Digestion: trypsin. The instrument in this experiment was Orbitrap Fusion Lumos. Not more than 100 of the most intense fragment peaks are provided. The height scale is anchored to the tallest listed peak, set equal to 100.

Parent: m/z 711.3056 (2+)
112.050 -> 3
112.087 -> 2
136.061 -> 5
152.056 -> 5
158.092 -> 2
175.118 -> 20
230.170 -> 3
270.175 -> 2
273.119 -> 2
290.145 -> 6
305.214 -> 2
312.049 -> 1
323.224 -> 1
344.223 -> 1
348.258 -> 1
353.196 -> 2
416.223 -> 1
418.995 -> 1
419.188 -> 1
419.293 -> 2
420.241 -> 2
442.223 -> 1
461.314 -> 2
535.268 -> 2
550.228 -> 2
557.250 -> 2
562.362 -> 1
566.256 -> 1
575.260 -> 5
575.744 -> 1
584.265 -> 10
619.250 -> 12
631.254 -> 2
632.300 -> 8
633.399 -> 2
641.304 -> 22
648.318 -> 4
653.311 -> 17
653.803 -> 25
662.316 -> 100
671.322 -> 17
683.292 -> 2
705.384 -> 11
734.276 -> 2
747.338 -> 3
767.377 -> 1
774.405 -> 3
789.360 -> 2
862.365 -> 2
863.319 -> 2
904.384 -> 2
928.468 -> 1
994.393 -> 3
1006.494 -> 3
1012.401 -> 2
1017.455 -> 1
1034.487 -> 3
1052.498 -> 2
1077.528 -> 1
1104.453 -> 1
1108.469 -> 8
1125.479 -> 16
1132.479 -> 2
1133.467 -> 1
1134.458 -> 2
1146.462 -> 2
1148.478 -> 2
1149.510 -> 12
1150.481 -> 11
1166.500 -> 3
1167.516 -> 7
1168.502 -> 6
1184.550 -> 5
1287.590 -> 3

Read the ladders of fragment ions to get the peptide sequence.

Precursor: m/z 711.3056; charge: 2+; neutral mass: 1420.597 Da.

y ions: C-terminus first, starting mass water plus a proton (19.018):
y1 175.118: +156.100 = R
y2 290.145: +115.027 = D
y3 419.188: +129.043 = E
y4 550.228: +131.040 = M
What is left from the last y ion to MH+: 871.38 = a gap, left open

b series, N-terminal residue first, counted from a proton (1.007):
b1 461.314: +460.307 = R with the terminal +304.21
b3 705.384: +244.070 = possibly D + E, or M(+15.99) + P (order not shown)

Given the precursor mass, the b ion at 705.384 and the y ion at 550.228 break bonds that are 167.00 apart: S(+79.97)

Reading, N- to C-terminus: (tmtpro)-R(244.070 Da)S(ph)MEDR (unresolved stretches are given as masses).

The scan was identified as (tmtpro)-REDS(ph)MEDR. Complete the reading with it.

244.070 = ED (calculated 244.070)
Calculated mass 1420.598 Da; observed 1420.597 Da.

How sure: near certain
Peak annotations:
y1: 175.118
y2: 290.145
y3: 419.188
y4: 550.228
b1: 461.314
b3: 705.384
y1-17: 158.092
y2-17: 273.119
y5-98: 619.250
y6-98: 734.276
y7-98: 863.319
b4-98: 774.405
b6-98: 1034.487
b7-98: 1149.510
b7-98^2: 575.260
a2: 562.362
precursor-98^2: 662.316
imm. R-17: 112.087
whole tag: 305.214